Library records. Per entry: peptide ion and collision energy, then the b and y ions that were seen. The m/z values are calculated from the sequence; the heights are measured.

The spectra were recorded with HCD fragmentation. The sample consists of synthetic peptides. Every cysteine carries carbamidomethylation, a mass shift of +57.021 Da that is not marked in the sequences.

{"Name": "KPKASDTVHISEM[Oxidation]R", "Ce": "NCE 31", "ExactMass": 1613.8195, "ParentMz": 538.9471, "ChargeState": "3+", "peakList": {"226.155": [55, "b2"],"322.154": [27, "y2"],"354.250": [5, "b3"],"394.690": [87, "y6(2+)"],"414.235": [3, "b8(2+)"],"425.287": [2, "b4"],"444.224": [5, "y7(2+)"],"451.197": [5, "y3"],"482.764": [86, "b9(2+)"],"494.748": [22, "y8(2+)"],"538.229": [85, "y4"],"582.822": [7, "b11(2+)"],"595.777": [12, "y10(2+)"],"627.346": [18, "b6"],"631.296": [44, "y11(2+)"],"647.344": [13, "b12(2+)"],"651.313": [75, "y5"],"695.343": [61, "y12(2+)"],"728.394": [14, "b7"],"743.870": [100, "y13(2+)"],"788.372": [35, "y6"],"827.462": [56, "b8"],"964.521": [3, "b9"],"988.488": [5, "y8"],"1103.515": [2, "y9"],"1261.584": [6, "y11"]}}

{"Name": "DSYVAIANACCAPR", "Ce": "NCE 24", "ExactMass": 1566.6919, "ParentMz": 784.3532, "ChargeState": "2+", "peakList": {"175.119": [12, "y1"],"272.172": [28, "y2"],"343.209": [12, "y3"],"366.130": [42, "b3"],"465.198": [30, "b4"],"503.239": [10, "y4"],"536.235": [68, "b5"],"649.319": [25, "b6"],"663.270": [26, "y5"],"720.356": [24, "b7"],"734.307": [15, "y6"],"834.399": [29, "b8"],"848.350": [63, "y7"],"919.387": [100, "y8"],"1032.471": [59, "y9"],"1103.508": [68, "y10"],"1202.577": [14, "y11"]}}

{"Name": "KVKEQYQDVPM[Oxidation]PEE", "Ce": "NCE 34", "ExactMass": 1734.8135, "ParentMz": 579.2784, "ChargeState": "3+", "peakList": {"148.060": [100, "y1"],"228.171": [17, "b2"],"277.103": [10, "y2"],"356.266": [3, "b3"],"374.156": [60, "y3"],"388.719": [3, "b6(2+)"],"452.748": [3, "b7(2+)"],"510.261": [38, "b8(2+)"],"559.796": [76, "b9(2+)"],"608.322": [19, "b10(2+)"],"613.367": [6, "b5"],"681.840": [24, "b11(2+)"],"776.430": [4, "b6"],"904.489": [5, "b7"],"1019.516": [8, "b8"],"1118.584": [24, "b9"]}}

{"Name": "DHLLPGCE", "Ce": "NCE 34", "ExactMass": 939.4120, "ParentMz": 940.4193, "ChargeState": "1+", "peakList": {"148.060": [1, "y1"],"253.093": [56, "b2"],"308.091": [8, "y2"],"365.113": [5, "y3"],"366.177": [100, "b3"],"462.165": [35, "y4"],"479.261": [14, "b4"],"575.249": [8, "y5"],"793.366": [1, "b7"]}}